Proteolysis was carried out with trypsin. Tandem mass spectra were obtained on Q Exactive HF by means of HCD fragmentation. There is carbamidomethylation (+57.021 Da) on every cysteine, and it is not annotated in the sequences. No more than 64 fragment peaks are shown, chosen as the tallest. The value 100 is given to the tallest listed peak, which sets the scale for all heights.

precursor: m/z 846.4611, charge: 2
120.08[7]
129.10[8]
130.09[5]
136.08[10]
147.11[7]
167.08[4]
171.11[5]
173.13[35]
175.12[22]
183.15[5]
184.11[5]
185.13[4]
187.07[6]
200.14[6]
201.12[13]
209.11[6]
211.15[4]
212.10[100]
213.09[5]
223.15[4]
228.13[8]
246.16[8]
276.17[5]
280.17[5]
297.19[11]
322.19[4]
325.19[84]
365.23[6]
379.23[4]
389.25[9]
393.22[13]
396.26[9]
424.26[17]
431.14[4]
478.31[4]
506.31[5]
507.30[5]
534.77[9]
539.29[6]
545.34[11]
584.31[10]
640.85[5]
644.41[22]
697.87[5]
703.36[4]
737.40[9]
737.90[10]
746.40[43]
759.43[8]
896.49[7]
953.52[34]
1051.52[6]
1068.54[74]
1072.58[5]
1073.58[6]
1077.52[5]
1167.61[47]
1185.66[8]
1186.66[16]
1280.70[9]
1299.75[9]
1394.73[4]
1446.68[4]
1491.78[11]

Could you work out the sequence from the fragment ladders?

Neutral mass 1690.908 Da (precursor m/z 846.4611, 2+).

Starting from water plus a proton (19.018), the y series reads from the C-terminus:
y1 175.12: +156.10 = R
y2 276.17: +101.05 = T
y3 389.25: +113.08 = L/I
y ion 545.34: +156.09 = a gap that could be R, or G + V
y ion 644.41: +99.07 = V
y ion 759.43: +115.02 = D
y ion 896.49: +137.06 = H
y ion 953.52: +57.03 = G
y ion 1068.54: +115.02 = a mass that would fit D
y ion 1167.61: +99.07 = V
y ion 1280.70: +113.09 = L/I
y ion 1394.73: +114.03 = N
y ion 1491.78: +97.05 = P
MH+ minus the last y ion: 200.13 = a gap that could be L/I + S, or T + V

These steps get as far as (200.13 Da)PNLV(115.02 Da)GHDV(156.09 Da)LTR, leaving the gaps open. Any L could be I.

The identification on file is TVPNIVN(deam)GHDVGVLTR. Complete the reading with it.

- TV: calculated 200.116, observed 200.13
- N(deam): calculated 115.027, observed 115.02
- GV: calculated 156.090, observed 156.09
Peptide mass: 1690.900 Da (calculated).

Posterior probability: 0.99
What each peak is: a2 = 173.13, y1 = 175.12, int. PN-CO = 184.11, int. NI-CO = 200.14, b2 = 201.12, int. PN = 212.10, int. NI = 228.13, y2 = 276.17, b3-H2O = 280.17, int. PNI = 325.19, y3 = 389.25, int. VPNI = 424.26, y10(2+) = 534.77, y5 = 545.34, y11(2+) = 584.31, y12(2+) = 640.85, y6 = 644.41, y13(2+) = 697.87, y14-H2O(2+) = 737.40, y14-NH3(2+) = 737.90, y14(2+) = 746.40, y7 = 759.43, y8 = 896.49, y9 = 953.52, y10-NH3 = 1051.52, y10 = 1068.54, y11 = 1167.61, y12 = 1280.70, y13 = 1394.73, y14 = 1491.78